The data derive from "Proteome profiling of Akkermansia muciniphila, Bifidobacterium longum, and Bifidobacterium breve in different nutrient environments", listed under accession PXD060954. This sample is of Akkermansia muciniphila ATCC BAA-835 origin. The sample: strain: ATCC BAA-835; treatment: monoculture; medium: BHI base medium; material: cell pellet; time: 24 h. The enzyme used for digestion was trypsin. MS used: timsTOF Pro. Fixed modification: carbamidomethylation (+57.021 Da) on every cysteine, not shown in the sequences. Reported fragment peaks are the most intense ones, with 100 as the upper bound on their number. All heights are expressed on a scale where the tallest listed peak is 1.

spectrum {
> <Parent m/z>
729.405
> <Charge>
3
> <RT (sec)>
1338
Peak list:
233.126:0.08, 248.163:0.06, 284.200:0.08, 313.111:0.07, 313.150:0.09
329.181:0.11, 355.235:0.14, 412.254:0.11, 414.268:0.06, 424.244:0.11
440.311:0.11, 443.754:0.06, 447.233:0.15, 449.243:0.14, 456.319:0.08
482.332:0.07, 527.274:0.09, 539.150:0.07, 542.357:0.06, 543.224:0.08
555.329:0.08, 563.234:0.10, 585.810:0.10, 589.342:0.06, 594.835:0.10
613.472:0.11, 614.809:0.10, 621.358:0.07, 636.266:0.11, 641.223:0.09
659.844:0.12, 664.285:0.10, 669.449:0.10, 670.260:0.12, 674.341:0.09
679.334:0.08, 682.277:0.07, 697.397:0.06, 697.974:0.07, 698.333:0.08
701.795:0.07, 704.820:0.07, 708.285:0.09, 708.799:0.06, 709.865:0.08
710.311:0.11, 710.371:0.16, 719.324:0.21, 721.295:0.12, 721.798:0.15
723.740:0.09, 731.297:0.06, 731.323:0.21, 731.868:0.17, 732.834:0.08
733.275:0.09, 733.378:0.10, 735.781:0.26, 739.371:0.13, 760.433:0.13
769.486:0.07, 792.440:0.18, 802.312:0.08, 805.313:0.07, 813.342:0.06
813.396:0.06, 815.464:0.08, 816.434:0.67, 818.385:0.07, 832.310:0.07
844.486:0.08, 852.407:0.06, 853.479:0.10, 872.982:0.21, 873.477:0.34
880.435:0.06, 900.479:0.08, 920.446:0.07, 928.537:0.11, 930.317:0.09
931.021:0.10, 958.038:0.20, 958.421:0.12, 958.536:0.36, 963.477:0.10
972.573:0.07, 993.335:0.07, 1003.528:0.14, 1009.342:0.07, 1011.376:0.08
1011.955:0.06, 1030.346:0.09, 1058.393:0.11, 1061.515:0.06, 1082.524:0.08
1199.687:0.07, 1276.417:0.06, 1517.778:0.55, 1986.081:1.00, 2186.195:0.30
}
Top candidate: SIAGLLLTTECVIADKPEKK 0.60 / something else 0.40
Labelled peaks: 329.181: b4, 355.235: internal IAGL, 585.810: y10-NH3++, 723.740: prec-NH3+++, 769.486: b8, 815.464: y7, 816.434: y14++, 872.982: y15++, 873.477: y15++ M+1, 928.537: y8, 958.038: y17++, 958.536: y17++ M+1, 1986.081: y18